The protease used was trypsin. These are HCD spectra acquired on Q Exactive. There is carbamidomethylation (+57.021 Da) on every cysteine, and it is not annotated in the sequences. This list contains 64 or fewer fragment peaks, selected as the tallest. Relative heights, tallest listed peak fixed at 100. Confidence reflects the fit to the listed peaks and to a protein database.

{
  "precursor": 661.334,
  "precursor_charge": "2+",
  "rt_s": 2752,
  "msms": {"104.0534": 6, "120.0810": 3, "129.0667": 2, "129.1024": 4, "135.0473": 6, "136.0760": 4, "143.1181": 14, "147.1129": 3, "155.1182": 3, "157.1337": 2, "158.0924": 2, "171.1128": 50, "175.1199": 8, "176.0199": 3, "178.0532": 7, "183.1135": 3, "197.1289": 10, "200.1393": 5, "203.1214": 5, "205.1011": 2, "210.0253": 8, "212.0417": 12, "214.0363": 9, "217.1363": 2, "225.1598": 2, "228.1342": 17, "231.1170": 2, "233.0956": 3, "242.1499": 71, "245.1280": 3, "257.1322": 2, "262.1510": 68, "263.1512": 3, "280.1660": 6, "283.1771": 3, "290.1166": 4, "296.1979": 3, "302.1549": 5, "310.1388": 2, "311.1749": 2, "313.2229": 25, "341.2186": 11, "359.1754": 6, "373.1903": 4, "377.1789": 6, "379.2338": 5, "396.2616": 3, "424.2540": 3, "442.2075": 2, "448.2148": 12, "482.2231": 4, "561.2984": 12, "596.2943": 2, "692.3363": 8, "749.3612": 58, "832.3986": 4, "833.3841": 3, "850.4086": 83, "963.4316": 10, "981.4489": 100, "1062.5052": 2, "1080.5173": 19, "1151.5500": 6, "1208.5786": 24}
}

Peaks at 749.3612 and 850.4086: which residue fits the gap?
A residue mass of 101.0477, that of threonine (T), matches the observed gap of 101.0474.

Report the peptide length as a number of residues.
Length: 13 residues.

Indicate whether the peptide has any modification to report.
No modification to report.

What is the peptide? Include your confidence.
IGAVMTGMIADSR
Chance of being right: 99%

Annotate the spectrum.
981.45 y9
850.41 y8
242.15 b3
262.15 y2
749.36 y7
171.11 b2
313.22 a4
1208.58 y12
1080.52 y10
228.13 int(GAV)
143.12 a2
561.30 y5
448.21 y4
341.22 b4
963.43 y9-H2O
175.12 y1
692.34 y6
359.18 int(GAVM)
104.05 immonium M
1151.55 y11
377.18 y3
302.15 int(AVM)
203.12 int(VM-CO)
290.12 int(MTG)
832.40 y8-H2O
373.19 int(GMIA)
482.22 y9-H2O²⁺
233.10 int(MT)
833.38 y8-NH3
129.07 int(GA)
231.12 int(VM)
1062.51 y10-H2O
205.10 int(MT-CO)
158.09 y1-NH3